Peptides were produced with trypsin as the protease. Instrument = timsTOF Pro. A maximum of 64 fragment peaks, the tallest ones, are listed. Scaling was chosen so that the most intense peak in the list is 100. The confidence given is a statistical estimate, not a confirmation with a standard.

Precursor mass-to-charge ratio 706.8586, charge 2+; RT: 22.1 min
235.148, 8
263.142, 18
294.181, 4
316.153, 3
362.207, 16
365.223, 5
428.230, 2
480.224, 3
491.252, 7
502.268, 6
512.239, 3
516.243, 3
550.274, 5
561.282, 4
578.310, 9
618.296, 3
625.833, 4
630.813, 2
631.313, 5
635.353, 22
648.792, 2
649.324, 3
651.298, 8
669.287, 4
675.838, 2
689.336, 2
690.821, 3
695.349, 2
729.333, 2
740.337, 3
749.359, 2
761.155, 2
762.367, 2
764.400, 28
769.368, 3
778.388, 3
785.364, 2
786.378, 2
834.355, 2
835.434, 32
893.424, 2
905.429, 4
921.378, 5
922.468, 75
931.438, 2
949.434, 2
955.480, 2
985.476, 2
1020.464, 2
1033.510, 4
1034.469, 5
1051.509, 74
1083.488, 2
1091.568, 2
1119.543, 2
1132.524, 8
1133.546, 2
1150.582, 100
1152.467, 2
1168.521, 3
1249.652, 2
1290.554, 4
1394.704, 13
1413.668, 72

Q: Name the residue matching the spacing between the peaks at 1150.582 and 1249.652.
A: Taking the difference yields 99.070, in agreement with valine (V), residue mass 99.068.

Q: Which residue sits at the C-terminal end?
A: It is lysine (K).

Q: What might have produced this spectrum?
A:
  YVVESAEGNVAFK [near certain]

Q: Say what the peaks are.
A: 1150.582 y(11)+ | 922.468 y(9)+ | 1051.509 y(10)+ | 835.434 y(8)+ | 764.400 y(7)+ | 635.353 y(6)+ | 263.142 b(2)+ | 362.207 b(3)+ | 235.148 a(2)+ | 491.252 b(4)+ | 631.313 b(6)-H2O+ | 1034.469 y(10)-NH3+ | 365.223 y(3)+ | 1033.510 y(10)-H2O+ | 905.429 y(9)-NH3+ | 294.181 y(2)+ | 649.324 b(6)+ | 316.153 int. VES | 1133.546 y(11)-NH3+ | 949.434 b(9)+ | 931.438 b(9)-H2O+ | 1119.543 b(11)+ | 1249.652 y(12)+